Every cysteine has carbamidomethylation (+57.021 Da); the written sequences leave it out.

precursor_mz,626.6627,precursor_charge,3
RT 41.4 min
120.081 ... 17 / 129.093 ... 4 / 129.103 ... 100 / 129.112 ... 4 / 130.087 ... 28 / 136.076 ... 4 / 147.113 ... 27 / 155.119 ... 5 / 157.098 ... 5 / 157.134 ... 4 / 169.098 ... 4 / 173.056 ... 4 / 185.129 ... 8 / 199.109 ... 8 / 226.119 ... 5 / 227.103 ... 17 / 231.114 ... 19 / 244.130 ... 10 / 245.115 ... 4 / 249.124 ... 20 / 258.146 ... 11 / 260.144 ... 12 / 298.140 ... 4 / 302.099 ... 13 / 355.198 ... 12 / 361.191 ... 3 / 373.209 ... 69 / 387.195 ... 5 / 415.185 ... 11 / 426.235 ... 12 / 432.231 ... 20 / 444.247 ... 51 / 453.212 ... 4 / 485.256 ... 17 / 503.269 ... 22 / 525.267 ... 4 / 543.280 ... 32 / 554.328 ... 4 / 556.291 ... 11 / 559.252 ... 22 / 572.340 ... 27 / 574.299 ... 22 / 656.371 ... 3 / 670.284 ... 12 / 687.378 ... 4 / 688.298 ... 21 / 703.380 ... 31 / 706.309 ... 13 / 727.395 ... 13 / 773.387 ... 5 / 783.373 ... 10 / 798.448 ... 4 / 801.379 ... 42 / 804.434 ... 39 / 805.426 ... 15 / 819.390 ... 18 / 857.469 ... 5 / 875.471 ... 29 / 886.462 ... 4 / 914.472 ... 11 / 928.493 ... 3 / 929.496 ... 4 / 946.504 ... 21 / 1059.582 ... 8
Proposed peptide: EFKGDEILAATMKAPEK
Reliability: 99%
Mods: none | Protein: RING-type E3 ubiquitin-protein ligase PPIL2 (PPIL2, Q13356) | Residues: 214-230 | Species: Homo sapiens | Neutral mass: 1876.966 Da
Peak annotations: y1 at 147.11; y3 at 373.21; y4 at 444.25; y5 at 572.34; y6 at 703.38; y7 at 804.43; y8 at 875.47; y9 at 946.50; y10 at 1059.58; b6 at 706.31; b7 at 819.39; y1-H2O at 129.10; y1-NH3 at 130.09; y2-H2O at 258.15; y3-H2O at 355.20; y4-H2O at 426.24; y5-H2O at 554.33; y8-H2O at 857.47; y9-H2O at 928.49; b5-H2O at 559.25; b6-H2O at 688.30; b7-H2O at 801.38; b8-H2O at 914.47; a2 at 249.12; internal-LA-CO at 157.13; internal-AP at 169.10; internal-GD at 173.06; internal-LA at 185.13; internal-PE-CO at 199.11; internal-AAT-H2O at 226.12; internal-PE at 227.10; internal-AAT at 244.13; internal-MK at 260.14; internal-APE at 298.14; internal-GDE at 302.10; internal-TMK at 361.19; internal-GDEI at 415.19; internal-ATMK at 432.23; immonium F at 120.08; y9-H2O isotope at 929.50

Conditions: The sample material stems from Homo sapiens. The peptides result from digestion with trypsin. Ions fragmented via HCD.